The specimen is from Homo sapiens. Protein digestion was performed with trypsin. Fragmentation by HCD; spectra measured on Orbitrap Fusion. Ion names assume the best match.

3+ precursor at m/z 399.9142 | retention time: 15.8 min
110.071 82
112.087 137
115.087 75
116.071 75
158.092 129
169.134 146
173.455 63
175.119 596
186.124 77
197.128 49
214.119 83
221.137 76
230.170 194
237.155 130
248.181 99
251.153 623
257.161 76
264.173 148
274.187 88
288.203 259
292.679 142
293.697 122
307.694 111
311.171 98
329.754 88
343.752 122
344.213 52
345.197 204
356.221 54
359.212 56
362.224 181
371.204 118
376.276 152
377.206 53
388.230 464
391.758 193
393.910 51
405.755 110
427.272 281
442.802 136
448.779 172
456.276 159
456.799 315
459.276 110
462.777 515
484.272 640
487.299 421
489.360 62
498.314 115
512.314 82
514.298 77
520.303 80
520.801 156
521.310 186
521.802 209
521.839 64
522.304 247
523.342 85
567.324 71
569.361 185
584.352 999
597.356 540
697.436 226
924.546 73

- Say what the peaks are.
  175.119 (y1 +R); 274.187 (y2 +V); 388.230 (y3 +N); 487.299 (y4 +V); 584.352 (y5 +P); 292.679 (y5^2); 697.436 (y6 +L); 427.272 (y7^2 +R); 345.197 (b1 +(tmt)-D); 251.153 (b2^2 +R); 307.694 (b3^2 +L); 356.221 (b4^2 +P); 405.755 (b5^2 +V); 924.546 (b6 +N); 462.777 (b6^2); 512.314 (b7^2 +V); 158.092 (y1-NH3); 257.161 (y2-NH3); 371.204 (y3-NH3); 567.324 (y5-NH3); 484.272 (b2-NH3); 597.356 (b3-NH3); 393.910 (parent-H2O^3); 169.134 (int. PV-CO); 186.124 (int. VN-CO); 197.128 (int. PV); 214.119 (int. VN); 311.171 (int. PVN); 112.087 (imm(R-NH3)); 230.170 (tag ion)

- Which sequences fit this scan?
  1) (tmt)-DRLPVNVR | 99%